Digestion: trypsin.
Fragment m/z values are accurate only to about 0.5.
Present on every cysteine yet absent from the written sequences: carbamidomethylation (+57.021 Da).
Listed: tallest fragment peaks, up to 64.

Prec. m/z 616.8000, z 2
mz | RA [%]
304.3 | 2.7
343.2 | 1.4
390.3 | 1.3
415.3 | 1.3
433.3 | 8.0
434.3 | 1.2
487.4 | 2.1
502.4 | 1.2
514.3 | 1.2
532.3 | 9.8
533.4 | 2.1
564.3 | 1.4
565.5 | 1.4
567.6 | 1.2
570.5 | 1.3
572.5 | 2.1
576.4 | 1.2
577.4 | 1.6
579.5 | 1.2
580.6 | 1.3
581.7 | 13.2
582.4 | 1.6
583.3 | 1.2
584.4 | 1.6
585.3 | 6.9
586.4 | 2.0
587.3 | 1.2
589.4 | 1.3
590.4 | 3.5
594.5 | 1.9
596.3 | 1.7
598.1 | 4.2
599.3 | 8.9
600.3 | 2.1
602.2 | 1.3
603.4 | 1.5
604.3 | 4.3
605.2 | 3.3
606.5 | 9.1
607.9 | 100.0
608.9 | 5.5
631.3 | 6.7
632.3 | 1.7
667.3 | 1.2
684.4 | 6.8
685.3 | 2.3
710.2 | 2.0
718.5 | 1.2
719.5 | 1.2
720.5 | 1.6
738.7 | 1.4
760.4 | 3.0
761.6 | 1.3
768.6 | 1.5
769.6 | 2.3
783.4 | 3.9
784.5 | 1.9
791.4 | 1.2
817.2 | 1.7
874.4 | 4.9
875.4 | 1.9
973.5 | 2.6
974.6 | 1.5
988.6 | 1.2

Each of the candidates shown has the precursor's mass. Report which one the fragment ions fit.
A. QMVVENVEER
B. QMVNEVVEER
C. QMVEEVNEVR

B, which is QMVNEVVEER. Series b and y, matched ions: 7 for A, 9 for B and 3 for C.

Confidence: 0.99
Fragment ions: 304.3 y2; 433.3 y3; 434.3 y3 iso1; 487.4 y8++; 532.3 y4; 533.4 y4 iso1; 585.3 b5-NH3; 586.4 b5-NH3 iso1; 607.9 precursor-H2O++; 631.3 y5; 632.3 y5 iso1; 684.4 b6-NH3; 685.3 b6-NH3 iso1; 760.4 y6; 761.6 y6 iso1; 783.4 b7-NH3; 784.5 b7-NH3 iso1; 874.4 y7; 875.4 y7 iso1; 973.5 y8; 974.6 y8 iso1